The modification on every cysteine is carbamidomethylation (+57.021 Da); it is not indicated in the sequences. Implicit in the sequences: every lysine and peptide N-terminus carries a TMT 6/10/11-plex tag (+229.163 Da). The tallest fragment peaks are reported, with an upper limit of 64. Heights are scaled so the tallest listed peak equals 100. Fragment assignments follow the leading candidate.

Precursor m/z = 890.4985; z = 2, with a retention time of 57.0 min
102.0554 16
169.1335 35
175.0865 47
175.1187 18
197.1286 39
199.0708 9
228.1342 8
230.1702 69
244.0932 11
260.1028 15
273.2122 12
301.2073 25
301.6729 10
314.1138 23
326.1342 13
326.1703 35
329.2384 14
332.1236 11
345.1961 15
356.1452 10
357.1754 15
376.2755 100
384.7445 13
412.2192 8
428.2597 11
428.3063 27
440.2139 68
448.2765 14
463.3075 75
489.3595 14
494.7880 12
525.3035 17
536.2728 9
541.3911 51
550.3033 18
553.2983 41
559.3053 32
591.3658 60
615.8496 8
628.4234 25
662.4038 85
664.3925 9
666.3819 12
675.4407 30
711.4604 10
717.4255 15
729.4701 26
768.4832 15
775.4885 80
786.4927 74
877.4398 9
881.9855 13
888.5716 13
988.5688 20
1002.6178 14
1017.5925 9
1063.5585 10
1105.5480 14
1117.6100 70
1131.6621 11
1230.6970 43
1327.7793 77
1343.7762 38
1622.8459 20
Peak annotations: 376.2755 -> y1, 489.3595 -> y2, 675.4407 -> y3, 1017.5925 -> y6, 301.2073 -> b1, 448.2765 -> b2, 877.4398 -> b5, 1105.5480 -> b7, 273.2122 -> a1, 881.9855 -> p-NH3^2, 102.0554 -> immonium E, 230.1702 -> intact tag
Suggested sequence: AFWENIDWLK (confidence 0.90)
Mods: only the fixed ones
Formula: C81[13C]8H128N16[15N]2O20
Theoretical neutral mass: 1778.9761 Da
Error: +3.5 ppm
Intensity explained: 18%
Bond coverage: 7 of 9
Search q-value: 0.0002
Precursor neutral mass: 1778.982 Da

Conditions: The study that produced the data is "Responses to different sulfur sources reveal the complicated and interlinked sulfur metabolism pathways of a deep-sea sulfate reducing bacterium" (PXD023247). Sample species: Oceanidesulfovibrio marinus. Experimental condition: run type: fraction series; strain: CS1; material: cells. Digestion enzyme: trypsin. Tandem mass spectra were obtained on Q Exactive Plus by means of HCD fragmentation.